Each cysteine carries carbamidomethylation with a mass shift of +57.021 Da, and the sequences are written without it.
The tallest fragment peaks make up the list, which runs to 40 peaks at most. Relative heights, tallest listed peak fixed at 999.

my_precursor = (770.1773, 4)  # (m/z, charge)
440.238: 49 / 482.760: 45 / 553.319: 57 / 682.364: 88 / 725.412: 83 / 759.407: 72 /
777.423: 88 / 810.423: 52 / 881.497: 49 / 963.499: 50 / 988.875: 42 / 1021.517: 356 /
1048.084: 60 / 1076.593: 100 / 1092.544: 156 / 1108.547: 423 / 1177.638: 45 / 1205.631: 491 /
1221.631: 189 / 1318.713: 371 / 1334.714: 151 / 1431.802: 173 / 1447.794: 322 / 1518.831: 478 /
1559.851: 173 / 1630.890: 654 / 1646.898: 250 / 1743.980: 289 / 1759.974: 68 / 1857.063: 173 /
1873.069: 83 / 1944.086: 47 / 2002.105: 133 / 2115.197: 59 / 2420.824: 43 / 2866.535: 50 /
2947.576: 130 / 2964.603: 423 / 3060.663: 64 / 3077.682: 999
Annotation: y3 = 440.24; y4 = 553.32; y5 = 682.36; y6 = 810.42; y8 = 1021.52; y9 = 1108.55; y10 = 1221.63; y11 = 1334.71; y12 = 1447.79; y13 = 1518.83; y14 = 1646.90; y15 = 1759.97; y16 = 1873.07; y17 = 2002.11; y18 = 2115.20; y25 = 2964.60; y25+++ = 988.88; b7 = 777.42; b8 = 963.50; b9 = 1076.59; b10 = 1205.63; b11 = 1318.71; b12 = 1431.80; b13 = 1559.85; b14 = 1630.89; b15 = 1743.98; b16 = 1857.06; y25-NH3 = 2947.58; b7-H2O = 759.41; a10 = 1177.64; precursor = 3077.68
Possible identities: {"IPQVTTHWLEILQALLLSPNQELQHR": "very strong"}
Modified residues: none | Monoisotopic mass: 3076.6822 Da | Precursor mass error: -0.7 ppm | Bond coverage: 17 of 25 | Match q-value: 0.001 | Taxon: Mus musculus | Residues the ladder does not order: P2-H7, P19-N20, Q24-R26

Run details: Material from Mus musculus was analysed. Sample conditions: treatment: proximity-dependent biotinylation of Lima1 interactors; extract: anti-biotin antibody enrichment of biotinylated peptides. The peptides come from proteins digested with trypsin. MS/MS acquired on timsTOF Pro. Fragment m/z values are singly charged equivalents where a charge could be assigned, and as recorded otherwise.